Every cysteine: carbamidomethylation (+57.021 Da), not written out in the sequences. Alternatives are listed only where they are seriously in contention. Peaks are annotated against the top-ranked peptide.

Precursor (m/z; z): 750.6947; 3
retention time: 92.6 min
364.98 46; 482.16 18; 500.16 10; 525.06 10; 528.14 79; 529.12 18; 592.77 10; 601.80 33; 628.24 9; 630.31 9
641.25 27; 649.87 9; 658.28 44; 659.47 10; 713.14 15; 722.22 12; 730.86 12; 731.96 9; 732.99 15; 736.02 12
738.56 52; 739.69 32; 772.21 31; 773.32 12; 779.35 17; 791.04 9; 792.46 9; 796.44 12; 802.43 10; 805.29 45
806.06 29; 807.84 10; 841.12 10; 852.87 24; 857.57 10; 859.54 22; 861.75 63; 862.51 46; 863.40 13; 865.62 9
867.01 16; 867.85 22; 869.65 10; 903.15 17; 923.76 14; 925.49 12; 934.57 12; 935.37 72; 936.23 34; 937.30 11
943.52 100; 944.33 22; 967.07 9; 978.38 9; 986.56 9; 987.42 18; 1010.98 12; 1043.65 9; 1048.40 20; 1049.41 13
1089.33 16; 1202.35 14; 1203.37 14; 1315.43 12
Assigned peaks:
y(3): 364.98
b(5)-H2O: 500.16
y(4): 528.14
y(4)+i: 529.12
b(11)-H2O^2: 592.77
b(11)^2: 601.80
b(6)-H2O: 628.24
y(5): 641.25
b(12)^2: 658.28
b(13)-H2O^2: 730.86
y(12)^2: 738.56
y(6): 772.21
y(6)+i: 773.32
b(14)-H2O^2: 796.44
b(14)^2: 805.29
b(15)-H2O^2: 852.87
b(15)^2: 861.75
y(14)^2: 867.01
b(16)-H2O^2: 934.57
y(7): 935.37
y(7)+i: 936.23
b(16)^2: 943.52
y(16)^2: 967.07
y(8): 1048.40
y(8)+i: 1049.41
b(10): 1089.33
Peptide: ETSSLQEQADILYMLYSMK (near certain)
Modified residues: none
Calculated mass: 2249.0596 Da
Mass error: +1.2 ppm
Bond coverage: 10 of 18
Stretches of unproven order: E1-S3, S4-L5, Q6-E7, Q8-D10, S17-K19

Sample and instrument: Digested with trypsin. The experiment used CID for fragmentation. Expect fragment mass errors of up to 0.5 m/z.